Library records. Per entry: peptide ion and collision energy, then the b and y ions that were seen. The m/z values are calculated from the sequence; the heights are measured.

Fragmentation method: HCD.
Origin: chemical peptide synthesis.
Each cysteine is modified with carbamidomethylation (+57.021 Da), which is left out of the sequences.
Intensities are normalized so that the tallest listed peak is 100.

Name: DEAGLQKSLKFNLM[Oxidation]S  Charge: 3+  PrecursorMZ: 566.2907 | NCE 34
106.050  28% y1, 245.077  100% b2, 253.085  21% y2, 316.114  14% b3, 366.169  3% y3,
373.135  17% b4, 486.219  4% b5, 535.796  3% b10^2, 606.326  2% y10^2, 614.278  2% b6,
662.868  1% y11^2, 666.351  14% b12^2, 691.379  9% y12^2, 722.893  6% b13^2, 726.898  13% y13^2,
755.376  3% y6, 829.405  4% b8, 868.460  1% y7, 955.492  3% y8, 1083.587  2% y9

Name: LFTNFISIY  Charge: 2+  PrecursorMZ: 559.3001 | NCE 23
182.081  100% y1, 261.160  6% b2, 295.165  20% y2, 382.197  11% y3, 495.281  6% y4,
623.319  17% b5, 736.403  13% b6, 823.435  15% b7, 936.519  18% b8

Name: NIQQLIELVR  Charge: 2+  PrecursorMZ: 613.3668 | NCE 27
175.119  14% y1, 228.134  38% b2, 274.187  10% y2, 356.193  20% b3, 371.745  2% y6^2,
387.271  15% y3, 484.251  12% b4, 499.803  18% y8^2, 516.314  41% y4, 556.345  4% y9^2,
597.336  12% b5, 629.398  49% y5, 710.420  3% b6, 742.482  44% y6, 839.462  2% b7,
870.541  66% y7, 952.546  1% b8, 998.599  100% y8

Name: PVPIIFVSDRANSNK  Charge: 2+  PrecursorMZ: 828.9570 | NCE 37
147.113  28% y1, 197.128  41% b2, 261.156  20% y2, 294.181  8% b3, 348.188  22% y3,
407.265  6% b4, 569.286  26% y10^2, 625.828  17% y11^2, 682.370  6% y12^2, 689.369  26% y6,
730.896  42% y13^2, 891.428  51% y8, 990.496  48% y9, 1137.565  100% y10, 1250.649  71% y11,
1363.733  7% y12, 1460.786  33% y13

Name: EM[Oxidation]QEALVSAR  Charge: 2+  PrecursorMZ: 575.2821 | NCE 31
175.119  26% y1, 246.156  15% y2, 277.085  19% b2, 333.188  71% y3, 405.144  5% b3,
432.257  72% y4, 437.243  4% y8^2, 510.761  9% y9^2, 534.186  2% b4, 545.341  59% y5,
616.378  100% y6, 718.308  2% b6, 745.420  67% y7, 873.479  95% y8

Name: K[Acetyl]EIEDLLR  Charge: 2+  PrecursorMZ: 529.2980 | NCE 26
175.119  8% y1, 288.203  6% y2, 300.155  56% b2, 401.287  11% y3, 413.239  17% b3,
516.314  16% y4, 542.282  4% b4, 645.357  41% y5, 657.309  5% b5, 758.441  100% y6,
770.393  2% b6, 883.477  1% b7, 887.483  24% y7

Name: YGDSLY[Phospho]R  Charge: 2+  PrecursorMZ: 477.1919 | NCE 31
175.119  10% y1, 221.092  20% b2, 336.119  8% b3, 418.149  20% y2, 423.151  1% b4,
531.233  18% y3, 618.265  65% y4, 733.292  45% y5, 790.313  100% y6

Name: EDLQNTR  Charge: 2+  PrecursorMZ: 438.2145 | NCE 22
175.119  11% y1, 245.077  21% b2, 259.638  13% y4^2, 276.167  30% y2, 316.180  31% y5^2,
358.161  3% b3, 373.693  3% y6^2, 390.210  100% y3, 486.219  2% b4, 518.268  68% y4,
631.352  31% y5, 746.379  8% y6

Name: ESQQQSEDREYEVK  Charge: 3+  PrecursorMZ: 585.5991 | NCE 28
147.113  11% y1, 217.082  4% b2, 246.181  25% y2, 412.219  4% y6^2, 469.733  14% y7^2,
534.254  14% y8^2, 538.287  3% y4, 577.770  100% y9^2, 641.799  71% y10^2, 705.828  65% y11^2,
769.858  19% y12^2, 813.374  12% y13^2, 1154.532  3% y9

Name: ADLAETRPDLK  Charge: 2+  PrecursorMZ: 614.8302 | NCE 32
147.113  29% y1, 187.071  17% b2, 260.197  81% y2, 300.155  44% b3, 371.193  11% b4,
429.738  4% y7^2, 465.256  14% y8^2, 472.277  12% y4, 521.798  49% y9^2, 579.312  15% y10^2,
628.378  6% y5, 729.425  44% y6, 757.384  13% b7, 858.468  71% y7, 929.505  96% y8,
969.464  100% b9, 1042.589  16% y9, 1082.548  11% b10, 1157.616  5% y10

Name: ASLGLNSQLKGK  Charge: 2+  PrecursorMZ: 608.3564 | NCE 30
147.113  8% y1, 159.076  16% b2, 204.134  41% y2, 272.160  1% b3, 329.182  26% b4,
332.229  26% y3, 387.727  3% y7^2, 442.266  3% b5, 444.269  7% y8^2, 445.313  15% y4,
472.780  43% y9^2, 529.322  68% y10^2, 556.309  5% b6, 572.838  33% y11^2, 660.404  25% y6,
774.447  69% y7, 884.484  3% b9, 887.531  25% y8, 944.552  100% y9, 1057.636  16% y10,
1069.600  4% b11

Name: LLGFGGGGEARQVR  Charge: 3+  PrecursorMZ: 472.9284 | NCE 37
175.119  18% y1, 227.175  10% b2, 274.187  2% y2, 284.197  4% b3, 315.196  14% y5^2,
402.246  5% y3, 436.738  2% y8^2, 465.249  6% y9^2, 493.760  29% y10^2, 567.294  13% y11^2,
595.805  100% y12^2, 629.384  2% y5, 652.347  20% y13^2, 986.513  3% y10

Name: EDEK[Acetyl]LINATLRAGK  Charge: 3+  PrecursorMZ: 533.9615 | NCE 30
147.113  7% y1, 245.077  6% b2, 275.171  3% y3, 323.206  9% y6^2, 358.724  17% y7^2,
415.746  70% y8^2, 431.272  3% y4, 472.288  80% y9^2, 528.830  100% y10^2, 544.225  2% b4,
544.357  16% y5, 613.883  42% y11^2, 645.404  29% y6, 657.309  3% b5, 678.404  19% y12^2,
716.441  24% y7, 735.917  12% y13^2, 830.484  50% y8, 943.568  8% y9, 1056.652  6% y10